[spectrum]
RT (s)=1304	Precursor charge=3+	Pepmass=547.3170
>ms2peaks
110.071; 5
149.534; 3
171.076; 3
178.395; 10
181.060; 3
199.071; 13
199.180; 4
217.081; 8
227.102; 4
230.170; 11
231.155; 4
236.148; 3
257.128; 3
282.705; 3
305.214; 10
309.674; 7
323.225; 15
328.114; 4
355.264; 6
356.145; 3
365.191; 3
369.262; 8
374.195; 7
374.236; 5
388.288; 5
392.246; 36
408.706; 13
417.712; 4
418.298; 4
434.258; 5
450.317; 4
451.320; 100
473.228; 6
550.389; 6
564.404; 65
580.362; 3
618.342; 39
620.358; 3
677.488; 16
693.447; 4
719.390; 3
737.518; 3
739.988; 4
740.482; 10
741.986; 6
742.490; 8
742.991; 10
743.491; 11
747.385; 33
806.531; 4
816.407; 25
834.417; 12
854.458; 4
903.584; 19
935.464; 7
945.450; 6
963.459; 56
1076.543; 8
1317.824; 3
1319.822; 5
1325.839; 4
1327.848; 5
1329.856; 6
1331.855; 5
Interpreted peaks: internal ES-H2O at 199.071; internal ES at 217.081; internal PE at 227.102; y_2++ at 282.705; whole tag at 305.214; internal PEE at 356.145; b_1 at 392.246; y_1 at 451.320; y_2 at 564.404; b_3 at 618.342; y_3 at 677.488; a_4 at 719.390; b_4 at 747.385; y_4 at 806.531; b_5-H2O at 816.407; b_5 at 834.417; a_6 at 935.464; b_6-H2O at 945.450; b_6 at 963.459; b_7 at 1076.543
Putative IDs:
* [+304.2071]-SPEESELLK[+304.2071] 99%
Formula: C60[13C]14H124N12[15N]4O24 | Precursor error: -2.1 ppm | Bond coverage: 7 of 8 | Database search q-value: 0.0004 | Taxon: Saccharomyces cerevisiae | Order not shown by the fragments: P2-E3

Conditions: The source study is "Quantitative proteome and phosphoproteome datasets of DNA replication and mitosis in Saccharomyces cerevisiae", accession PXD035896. Derived from Saccharomyces cerevisiae. The sample: strain: W303; material: cells; genotype: wild type; medium: YEPD (yeast extract, peptone, glucose); method: TMT isobaric labelling. Enzyme: trypsin. Precursors were fragmented using HCD.